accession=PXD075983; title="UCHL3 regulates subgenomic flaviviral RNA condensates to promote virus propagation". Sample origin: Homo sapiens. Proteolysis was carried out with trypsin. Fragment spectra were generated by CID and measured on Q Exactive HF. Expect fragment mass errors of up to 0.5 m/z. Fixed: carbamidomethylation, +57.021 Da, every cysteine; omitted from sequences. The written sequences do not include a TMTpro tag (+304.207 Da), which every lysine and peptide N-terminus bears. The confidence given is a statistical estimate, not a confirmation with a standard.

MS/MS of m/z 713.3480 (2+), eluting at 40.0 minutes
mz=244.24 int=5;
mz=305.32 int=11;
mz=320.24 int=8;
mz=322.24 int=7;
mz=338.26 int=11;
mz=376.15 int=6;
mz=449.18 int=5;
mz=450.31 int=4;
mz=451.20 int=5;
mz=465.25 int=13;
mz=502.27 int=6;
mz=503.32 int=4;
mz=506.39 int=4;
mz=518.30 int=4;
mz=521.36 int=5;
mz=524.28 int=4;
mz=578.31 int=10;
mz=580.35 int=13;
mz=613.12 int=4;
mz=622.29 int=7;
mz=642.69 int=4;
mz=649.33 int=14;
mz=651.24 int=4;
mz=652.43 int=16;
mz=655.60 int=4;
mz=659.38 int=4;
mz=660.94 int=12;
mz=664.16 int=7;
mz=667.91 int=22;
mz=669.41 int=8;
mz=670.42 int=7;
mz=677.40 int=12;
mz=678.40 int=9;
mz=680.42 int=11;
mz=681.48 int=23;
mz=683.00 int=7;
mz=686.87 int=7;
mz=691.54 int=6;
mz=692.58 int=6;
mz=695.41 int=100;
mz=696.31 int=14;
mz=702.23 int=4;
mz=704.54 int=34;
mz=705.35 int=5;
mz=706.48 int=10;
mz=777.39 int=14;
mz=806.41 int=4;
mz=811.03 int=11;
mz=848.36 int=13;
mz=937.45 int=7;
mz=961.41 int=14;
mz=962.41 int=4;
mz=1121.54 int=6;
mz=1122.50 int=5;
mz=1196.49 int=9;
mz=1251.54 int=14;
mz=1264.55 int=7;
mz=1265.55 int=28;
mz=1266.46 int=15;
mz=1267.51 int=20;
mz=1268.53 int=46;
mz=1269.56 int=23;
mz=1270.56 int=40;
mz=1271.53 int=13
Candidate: CIQACGQER, probability 50%; CLQACGQER, probability 50%
Mass alone cannot separate the I and L versions.
Ion assignments for the first candidate:
649.33 y5
848.36 y7
961.41 y8
465.25 b1
578.31 b2
706.48 b3
777.39 b4
937.45 b5
1122.50 b7
1251.54 b8
702.23 y6-H2O
704.54 precursor-H2O(2+)
962.41 y8 isotope